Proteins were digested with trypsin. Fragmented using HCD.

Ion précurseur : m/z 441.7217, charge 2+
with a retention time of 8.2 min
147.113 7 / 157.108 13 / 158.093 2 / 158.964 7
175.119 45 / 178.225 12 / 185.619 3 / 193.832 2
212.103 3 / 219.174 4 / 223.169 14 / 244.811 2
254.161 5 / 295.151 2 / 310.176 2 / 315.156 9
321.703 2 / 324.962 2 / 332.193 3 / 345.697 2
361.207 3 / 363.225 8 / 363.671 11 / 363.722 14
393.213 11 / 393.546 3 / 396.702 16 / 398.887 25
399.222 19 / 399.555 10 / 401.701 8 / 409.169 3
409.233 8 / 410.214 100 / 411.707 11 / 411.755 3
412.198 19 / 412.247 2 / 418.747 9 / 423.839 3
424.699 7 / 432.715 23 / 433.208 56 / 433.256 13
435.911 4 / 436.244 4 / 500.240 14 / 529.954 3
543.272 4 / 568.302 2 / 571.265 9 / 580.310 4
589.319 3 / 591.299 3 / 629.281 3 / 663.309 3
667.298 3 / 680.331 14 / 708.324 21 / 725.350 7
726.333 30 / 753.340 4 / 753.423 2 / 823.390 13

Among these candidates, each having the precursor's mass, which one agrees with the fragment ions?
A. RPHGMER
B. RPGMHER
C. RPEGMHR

C fits best. For the b and y ions, the match counts are 6 for A, 6 for B and 8 for C.

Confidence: 98%
Labelled peaks:
- y1, 175.119
- y4, 500.240
- y5, 629.281
- y6, 726.333
- y6++, 363.671
- b2, 254.161
- b5, 571.265
- b6, 708.324
- y1-H2O, 157.108
- y1-NH3, 158.093
- y2-NH3, 295.151
- b4-NH3++, 212.103
- a5, 543.272
- a6, 680.331
- precursor-H2O++, 432.715
- precursor-NH3++, 433.208